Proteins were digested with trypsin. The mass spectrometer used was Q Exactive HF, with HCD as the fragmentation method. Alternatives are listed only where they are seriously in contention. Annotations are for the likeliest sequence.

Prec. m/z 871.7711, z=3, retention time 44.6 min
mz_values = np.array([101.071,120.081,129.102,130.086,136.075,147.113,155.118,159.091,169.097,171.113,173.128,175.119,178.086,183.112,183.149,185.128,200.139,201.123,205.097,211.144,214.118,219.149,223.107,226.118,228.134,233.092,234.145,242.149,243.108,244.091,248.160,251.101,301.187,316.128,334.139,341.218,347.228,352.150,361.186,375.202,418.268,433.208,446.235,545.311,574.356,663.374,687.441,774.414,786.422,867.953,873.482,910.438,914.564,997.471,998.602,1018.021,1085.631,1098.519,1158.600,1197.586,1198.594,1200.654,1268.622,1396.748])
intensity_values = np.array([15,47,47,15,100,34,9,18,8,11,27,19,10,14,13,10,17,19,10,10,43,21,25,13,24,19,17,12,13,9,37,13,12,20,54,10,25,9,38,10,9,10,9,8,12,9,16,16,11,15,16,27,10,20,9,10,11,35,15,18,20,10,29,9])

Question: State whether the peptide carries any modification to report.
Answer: No, none.

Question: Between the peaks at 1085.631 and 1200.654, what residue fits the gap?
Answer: It works out to 115.023, which fits aspartate (D) (residue mass 115.027).

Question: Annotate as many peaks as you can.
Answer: 147.113 = y1 +K, 248.160 = y2 +T, 347.228 = y3 +V, 574.356 = y5 +NL, 687.441 = y6 +L, 914.564 = y9 +GGI, 1085.631 = y11 +GN, 1200.654 = y12 +D, 786.422 = y16++, 867.953 = y17++ +Y, 1018.021 = y19++ +NW, 251.101 = b2 +YS, 352.150 = b3 +T, 129.102 = y1-H2O, 130.086 = y1-NH3, 233.092 = b2-H2O, 334.139 = b3-H2O, 433.208 = b4-H2O, 223.107 = a2, 228.134 = int. GGI, 244.091 = int. AGD, 341.218 = int. ILN, 101.071 = Q immonium, 136.075 = Y immonium, 159.091 = W immonium

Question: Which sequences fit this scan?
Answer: YSTVQNWYAGDKDGNGGILNLVTK [high]

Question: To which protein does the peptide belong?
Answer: Fe-S cluster assembly protein SufB (PCOR1329_LOCUS13911, A0ABN9QSV3, Prorocentrum cordatum), residues 333 to 356.

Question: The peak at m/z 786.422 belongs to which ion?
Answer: m/z 786.422: y16++, the last 16 residues (AGDKDGNGGILNLVTK), charge 2+.

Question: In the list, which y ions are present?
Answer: y1, y2, y3, y5, y6, y9, y11, y12, y16, y17 and y19.

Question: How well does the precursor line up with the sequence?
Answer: The theoretical value, m/z 871.7696, yields a relative error of +1.7 ppm.